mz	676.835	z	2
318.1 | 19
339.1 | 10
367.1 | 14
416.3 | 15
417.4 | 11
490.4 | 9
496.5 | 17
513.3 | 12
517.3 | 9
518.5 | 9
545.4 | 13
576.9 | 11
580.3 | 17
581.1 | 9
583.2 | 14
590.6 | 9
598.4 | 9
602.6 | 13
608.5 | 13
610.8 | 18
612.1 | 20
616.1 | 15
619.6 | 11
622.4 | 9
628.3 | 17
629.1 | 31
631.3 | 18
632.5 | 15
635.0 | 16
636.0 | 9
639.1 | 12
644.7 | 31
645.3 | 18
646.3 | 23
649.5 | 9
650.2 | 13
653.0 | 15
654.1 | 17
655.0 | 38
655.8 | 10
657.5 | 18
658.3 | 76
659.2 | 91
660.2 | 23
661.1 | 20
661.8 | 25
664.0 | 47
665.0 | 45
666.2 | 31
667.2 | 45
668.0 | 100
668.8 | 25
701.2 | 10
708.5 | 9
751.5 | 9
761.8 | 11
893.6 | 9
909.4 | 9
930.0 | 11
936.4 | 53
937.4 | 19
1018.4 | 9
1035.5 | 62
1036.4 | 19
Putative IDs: {"M[+15.9949]GIVNNYEQIR": "99%"}
Modified residues: oxidation on M1; Calculated mass: 1351.6554 Da; Bond coverage: 5 of 10; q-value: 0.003; Protein match: Ubiquitin-like modifier-activating enzyme 5 (KP509_39G030100, A0A8T2Q045); Position in protein: 73-83; Protein's organism: Ceratopteris richardii
Peak identities: y3 (416.3) | y4 (545.4) | y5 (708.5) | y7 (936.4) | y8 (1035.5) | y8²⁺ (518.5) | b3 (318.1) | b6 (645.3) | b5-H2O (513.3) | b6-NH3 (628.3) | precursor-H2O²⁺ (668.0) | y8 13C (1036.4)

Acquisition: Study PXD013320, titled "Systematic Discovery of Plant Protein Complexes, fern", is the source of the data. This one is from Ceratopteris richardii. Sample details: run type: fraction series; material: frond extract; extract: native extract, size exclusion chromatography. Enzyme: trypsin. Spectra were acquired on Orbitrap Fusion. Fragment m/z values are accurate only to about 0.5.